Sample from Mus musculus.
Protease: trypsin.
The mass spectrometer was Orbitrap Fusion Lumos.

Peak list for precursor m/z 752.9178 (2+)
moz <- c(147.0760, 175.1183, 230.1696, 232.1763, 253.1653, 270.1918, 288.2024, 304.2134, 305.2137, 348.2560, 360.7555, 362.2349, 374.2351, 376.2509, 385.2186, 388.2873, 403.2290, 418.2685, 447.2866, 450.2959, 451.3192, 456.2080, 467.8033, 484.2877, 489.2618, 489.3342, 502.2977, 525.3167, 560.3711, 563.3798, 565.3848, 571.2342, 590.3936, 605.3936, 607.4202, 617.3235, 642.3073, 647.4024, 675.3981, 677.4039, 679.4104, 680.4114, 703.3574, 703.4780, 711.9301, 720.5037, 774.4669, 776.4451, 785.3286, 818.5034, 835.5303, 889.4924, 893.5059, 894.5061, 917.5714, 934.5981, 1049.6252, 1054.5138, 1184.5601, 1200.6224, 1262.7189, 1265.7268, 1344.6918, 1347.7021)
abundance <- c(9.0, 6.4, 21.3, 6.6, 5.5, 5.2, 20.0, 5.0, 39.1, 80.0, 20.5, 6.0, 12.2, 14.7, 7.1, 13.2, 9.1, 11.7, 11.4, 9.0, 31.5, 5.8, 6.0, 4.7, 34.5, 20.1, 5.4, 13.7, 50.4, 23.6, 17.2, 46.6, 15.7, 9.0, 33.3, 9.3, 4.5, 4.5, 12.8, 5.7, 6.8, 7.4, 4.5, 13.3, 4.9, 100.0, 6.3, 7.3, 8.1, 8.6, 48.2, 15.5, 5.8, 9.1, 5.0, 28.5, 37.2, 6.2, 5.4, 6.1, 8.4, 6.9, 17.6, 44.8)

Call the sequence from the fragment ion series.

Precursor: m/z 752.9178; charge: 2+; neutral mass: 1503.821 Da.

y ladder, read from the C-terminal end, beginning with water plus a proton (19.018):
y1 451.3192: +432.3014 = K(+304.21)
y2 607.4202: +156.1010 = R
y3 720.5037: +113.0835 = L/I
y4 835.5303: +115.0266 = D
y5 934.5981: +99.0678 = V
y6 1049.6252: +115.0271 = D
MH+ exceeds the last y ion by 455.20, corresponding to C(+47.98) with the terminal +304.21

b ions read from the N-terminal end; the starting point is a proton (1.007):
b1 456.2080: +455.2007 = C(+47.98) with the terminal +304.21
b2 571.2342: +115.0262 = D
b4 785.3286: +214.0944 = tentatively D + V, order unknown
b6 1054.5138: +269.1852 = tentatively L/I + R, order unknown
Subtracting water and the last b ion from MH+: 432.30 = K(+304.21)

Peptide: [TMTpro]-C[Trioxidation]DVDIRK[TMTpro] | calculated mass: 1503.821 Da. The mass differences alone cannot distinguish L from I.

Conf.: 90%
Fragment ions: 305.2137 = cleaved tag; 385.2186 = internal DIR; 418.2685 = y4++; 451.3192 = y1+; 456.2080 = b1+; 467.8033 = y5++; 484.2877 = internal VDIR; 525.3167 = y6++; 571.2342 = b2+; 590.3936 = y2-NH3+; 607.4202 = y2+; 642.3073 = a3+; 703.4780 = y3-NH3+; 720.5037 = y3+; 785.3286 = b4+; 818.5034 = y4-NH3+; 835.5303 = y4+; 917.5714 = y5-NH3+; 934.5981 = y5+; 1049.6252 = y6+; 1054.5138 = b6+